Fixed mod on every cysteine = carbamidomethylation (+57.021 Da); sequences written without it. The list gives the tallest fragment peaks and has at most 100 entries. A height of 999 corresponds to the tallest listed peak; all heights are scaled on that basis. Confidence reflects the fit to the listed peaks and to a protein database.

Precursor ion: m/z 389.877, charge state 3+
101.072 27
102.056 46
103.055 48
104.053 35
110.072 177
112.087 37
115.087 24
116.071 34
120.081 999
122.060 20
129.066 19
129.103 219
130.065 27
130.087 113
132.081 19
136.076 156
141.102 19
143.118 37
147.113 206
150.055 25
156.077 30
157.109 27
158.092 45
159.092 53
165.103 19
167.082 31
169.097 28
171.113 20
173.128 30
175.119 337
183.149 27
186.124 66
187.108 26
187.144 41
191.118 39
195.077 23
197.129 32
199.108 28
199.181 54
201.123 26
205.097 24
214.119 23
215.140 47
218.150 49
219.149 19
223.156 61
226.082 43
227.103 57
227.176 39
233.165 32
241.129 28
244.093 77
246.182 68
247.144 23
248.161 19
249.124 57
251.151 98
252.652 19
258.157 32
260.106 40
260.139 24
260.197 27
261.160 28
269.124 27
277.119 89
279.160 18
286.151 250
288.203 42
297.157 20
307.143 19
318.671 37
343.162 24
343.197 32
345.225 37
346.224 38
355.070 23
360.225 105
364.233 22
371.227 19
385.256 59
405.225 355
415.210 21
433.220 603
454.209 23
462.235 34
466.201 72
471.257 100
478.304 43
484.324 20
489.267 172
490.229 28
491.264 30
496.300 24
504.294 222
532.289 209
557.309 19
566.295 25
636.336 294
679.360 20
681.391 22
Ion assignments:
m/z 147.113: y1
m/z 246.182: y2
m/z 360.225: y3
m/z 489.267: y4
m/z 636.336: y5
m/z 318.671: y5²⁺
m/z 286.151: b2
m/z 433.220: b3
m/z 532.289: b4
m/z 679.360: b5
m/z 129.103: y1-H2O
m/z 130.087: y1-NH3
m/z 343.197: y3-NH3
m/z 471.257: y4-H2O
m/z 269.124: b2-NH3
m/z 415.210: b3-H2O
m/z 258.157: a2
m/z 405.225: a3
m/z 504.294: a4
m/z 186.124: internal-NV-CO
m/z 214.119: internal-NV
m/z 219.149: internal-FV-CO
m/z 226.082: internal-EN-H2O
m/z 244.093: internal-EN
m/z 247.144: internal-FV
m/z 249.124: internal-EF-CO
m/z 277.119: internal-EF
m/z 343.162: internal-ENV
m/z 490.229: internal-VFEN
m/z 102.056: imm. E
m/z 112.087: imm. R-NH3
m/z 120.081: imm. F
Putative peptide: REFVFENVK
Est. probability: 0.99
Next best: none found
PTMs: none; Chemical formula: C54H82N14O15; Calculated mass: 1166.6084 Da; Bond coverage: 7 of 8; Protein match: Inositol polyphosphate 5-phosphatase OCRL (OCRL, Q01968); Stretches of unproven order: R1-E2

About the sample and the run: Source species: Homo sapiens. The sample: material: bladder tissue; method: LC-MS/MS, Q Exactive HF. The proteins were cleaved with trypsin. The fragmentation method was HCD.